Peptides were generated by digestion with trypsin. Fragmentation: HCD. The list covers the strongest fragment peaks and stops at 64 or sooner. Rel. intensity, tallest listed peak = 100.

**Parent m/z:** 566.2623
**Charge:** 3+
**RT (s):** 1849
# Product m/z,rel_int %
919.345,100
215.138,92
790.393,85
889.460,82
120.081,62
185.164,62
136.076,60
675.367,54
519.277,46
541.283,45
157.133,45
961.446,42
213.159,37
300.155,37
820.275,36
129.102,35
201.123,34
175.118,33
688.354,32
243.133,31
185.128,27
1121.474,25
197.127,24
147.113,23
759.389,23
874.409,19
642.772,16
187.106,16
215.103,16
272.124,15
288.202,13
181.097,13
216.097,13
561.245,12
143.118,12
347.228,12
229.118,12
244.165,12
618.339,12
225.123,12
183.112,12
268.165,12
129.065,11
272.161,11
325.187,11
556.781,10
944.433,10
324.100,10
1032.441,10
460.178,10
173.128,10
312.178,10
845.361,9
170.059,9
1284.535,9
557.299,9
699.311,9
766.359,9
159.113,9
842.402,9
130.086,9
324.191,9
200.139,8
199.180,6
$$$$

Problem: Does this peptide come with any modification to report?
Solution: Yes, modified as follows: carbamidomethylation on C6.

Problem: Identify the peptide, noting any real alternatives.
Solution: LADIYC(cam)SDAFGTAHR
Confidence: confident

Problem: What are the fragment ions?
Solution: immonium F at 120.081 | immonium Y at 136.076 | a2+ at 157.133 | y1+ at 175.118 | b2+ at 185.128 | a3+ at 272.161 | b3+ at 300.155 | y2+ at 312.178 | y5+ at 541.283 | y10++ at 561.245 | y11++ at 642.772 | y6+ at 688.354 | y12++ at 699.311 | y7+ at 759.389 | y8+ at 874.409 | y9+ at 961.446 | y10+ at 1121.474 | y11+ at 1284.535
Probable second peptide in the scan: EIVDGVGDSLK (2+), giving y1+ at 147.113 | b2+ at 243.133 | y3+ at 347.228 | y5+ at 519.277 | y7+ at 675.367 | y8+ at 790.393 | y9+ at 889.460